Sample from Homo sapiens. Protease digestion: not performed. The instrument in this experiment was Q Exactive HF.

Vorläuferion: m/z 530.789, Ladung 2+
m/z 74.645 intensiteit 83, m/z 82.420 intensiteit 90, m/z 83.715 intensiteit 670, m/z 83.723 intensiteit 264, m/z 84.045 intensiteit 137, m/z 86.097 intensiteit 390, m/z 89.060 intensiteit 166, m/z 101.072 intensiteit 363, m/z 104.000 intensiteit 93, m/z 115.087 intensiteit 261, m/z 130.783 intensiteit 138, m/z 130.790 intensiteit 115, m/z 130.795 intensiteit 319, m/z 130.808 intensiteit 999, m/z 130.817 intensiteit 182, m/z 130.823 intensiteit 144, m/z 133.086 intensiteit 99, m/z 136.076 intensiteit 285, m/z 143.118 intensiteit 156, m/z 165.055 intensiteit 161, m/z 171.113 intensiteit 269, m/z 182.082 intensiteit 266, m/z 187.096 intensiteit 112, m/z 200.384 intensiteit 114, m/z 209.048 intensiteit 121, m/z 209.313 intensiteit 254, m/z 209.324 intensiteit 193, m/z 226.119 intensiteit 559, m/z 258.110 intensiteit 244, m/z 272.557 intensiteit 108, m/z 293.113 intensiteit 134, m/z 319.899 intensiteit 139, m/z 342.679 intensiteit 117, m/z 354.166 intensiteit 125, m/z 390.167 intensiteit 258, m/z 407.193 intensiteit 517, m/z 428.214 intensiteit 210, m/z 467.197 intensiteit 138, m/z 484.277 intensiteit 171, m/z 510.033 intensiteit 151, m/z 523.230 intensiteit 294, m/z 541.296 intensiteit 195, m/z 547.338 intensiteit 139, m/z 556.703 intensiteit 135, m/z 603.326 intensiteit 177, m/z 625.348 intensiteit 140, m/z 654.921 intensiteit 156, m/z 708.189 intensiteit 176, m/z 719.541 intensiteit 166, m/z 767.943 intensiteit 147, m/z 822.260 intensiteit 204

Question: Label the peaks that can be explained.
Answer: y1 = 182.082, y3 = 407.193, b2 = 171.113, b4 = 428.214, b5 = 541.296, y2-NH3 = 293.113, y3-NH3 = 390.167, a2 = 143.118, QELL internal = 484.277, imm E-H2O = 84.045, imm L/I = 86.097, imm Q = 101.072, imm Y = 136.076

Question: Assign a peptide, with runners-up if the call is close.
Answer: AVQELLPQY
Match confidence: 0.99
Competing matches: -

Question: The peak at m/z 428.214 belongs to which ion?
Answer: The m/z 428.214 peak is b4, meaning the first 4 residues (AVQE), charge 1+.

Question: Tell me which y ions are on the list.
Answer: y1 and y3.

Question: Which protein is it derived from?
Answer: DNA replication licensing factor MCM7 (MCM7, P33993), residues 80 to 88.

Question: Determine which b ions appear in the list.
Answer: b2, b4 and b5.